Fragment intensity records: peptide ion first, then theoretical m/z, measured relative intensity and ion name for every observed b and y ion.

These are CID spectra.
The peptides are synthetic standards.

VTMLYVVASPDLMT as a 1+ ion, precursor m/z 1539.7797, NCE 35
576.270	5	y5
608.311	3	b5
663.302	7	y6
707.380	9	b6
734.339	5	y7
806.448	14	b7
833.407	13	y8
877.485	15	b8
932.476	5	y9
964.517	32	b9
1061.570	1	b10
1095.539	5	y10
1176.597	3	b11
1208.623	3	y11
1289.681	49	b12
1339.664	2	y12
1420.721	100	b13

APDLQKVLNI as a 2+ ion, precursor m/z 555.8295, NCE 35
169.097	4	b2
246.145	2	y2
284.124	16	b3
293.700	1	y5^2
327.184	8	b6^2
359.229	7	y3
376.719	3	b7^2
397.208	30	b4
414.271	4	y7^2
458.297	6	y4
471.785	4	y8^2
490.282	90	b9^2
520.311	60	y9^2
525.267	100	b5
586.392	24	y5
653.362	12	b6
714.451	32	y6
752.430	29	b7
827.535	11	y7
865.514	2	b8
942.562	17	y8
979.557	16	b9

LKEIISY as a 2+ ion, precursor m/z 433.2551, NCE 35
182.081	50	y1
242.186	19	b2
269.113	99	y2
342.718	2	b6^2
371.229	5	b3
382.197	36	y3
484.313	44	b4
495.281	3	y4
597.397	100	b5
624.324	27	y5
684.429	61	b6
752.419	8	y6

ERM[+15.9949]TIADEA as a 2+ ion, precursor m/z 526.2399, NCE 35
219.098	7	y2
267.621	1	b4^2
286.151	2	b2
324.163	1	b5^2
334.124	14	y3
405.162	25	y4
417.195	9	b7^2
433.186	2	b3
461.719	4	y8^2
481.716	100	b8^2
518.246	11	y5
534.234	3	b4
619.293	2	y6
647.318	44	b5
718.355	25	b6
766.329	2	y7
833.382	23	b7
922.430	1	y8
962.425	2	b8

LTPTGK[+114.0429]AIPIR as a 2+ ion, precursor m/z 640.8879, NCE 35
385.256	17	y3
498.340	3	y4
533.822	100	y9^2
569.377	3	y5
584.346	5	y10^2
712.399	1	b6
783.436	2	b7
868.536	2	y7
896.520	11	b8
1066.637	5	y9

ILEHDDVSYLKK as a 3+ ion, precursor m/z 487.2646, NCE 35
227.175	13	b2
275.208	2	y2
276.181	2	y4^2
319.697	11	y5^2
356.218	2	b3
362.169	5	b6^2
369.231	28	y6^2
388.292	8	y3
411.703	3	b7^2
426.745	6	y7^2
455.219	3	b8^2
551.355	15	y4
552.788	22	y9^2
608.304	73	b5
617.309	83	y10^2
638.387	24	y5
657.340	1	b11^2
673.851	100	y11^2
723.331	25	b6
737.456	4	y6
822.399	8	b7
852.483	2	y7
909.431	3	b8
967.509	3	y8
1072.495	1	b9
1185.579	2	b10

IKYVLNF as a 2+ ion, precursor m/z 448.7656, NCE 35
166.086	46	y1
242.186	48	b2
280.129	65	y2
366.226	9	b6^2
392.224	6	y6^2
393.213	65	y3
405.250	8	b3
492.282	6	y4
504.318	62	b4
617.402	78	b5
655.345	100	y5
731.445	72	b6
783.440	17	y6

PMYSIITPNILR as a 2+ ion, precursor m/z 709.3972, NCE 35
229.101	5	b2
288.203	2	y2
392.164	11	b3
479.196	9	b4
515.330	2	y4
592.280	23	b5
595.351	3	y10^2
612.383	43	y5
660.871	1	y11^2
713.430	13	y6
806.412	13	b7
826.515	100	y7
939.599	16	y8
1026.631	17	y9
1130.591	2	b10
1189.694	19	y10
1243.676	2	b11
1320.734	1	y11

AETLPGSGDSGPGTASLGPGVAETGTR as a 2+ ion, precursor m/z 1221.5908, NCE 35
415.219	1	b4
434.236	3	y4
563.278	3	y5
634.315	10	y6
733.384	2	y7
828.373	3	b9
887.458	17	y9
915.405	2	b10
944.480	45	y10
972.427	4	b11
1014.485	100	y23^2
1057.564	8	y11
1071.027	14	y24^2
1121.551	6	y25^2
1126.501	2	b13
1144.596	16	y12
1215.633	2	y13
1298.586	6	b15
1316.680	3	y14
1385.618	3	b16
1470.755	10	y16
1498.702	12	b17
1527.776	7	y17
1555.724	5	b18
1614.808	12	y18
1729.835	2	y19
1786.857	4	y20
1808.866	4	b21
1873.889	1	y21
1879.903	1	b22
1930.910	1	y22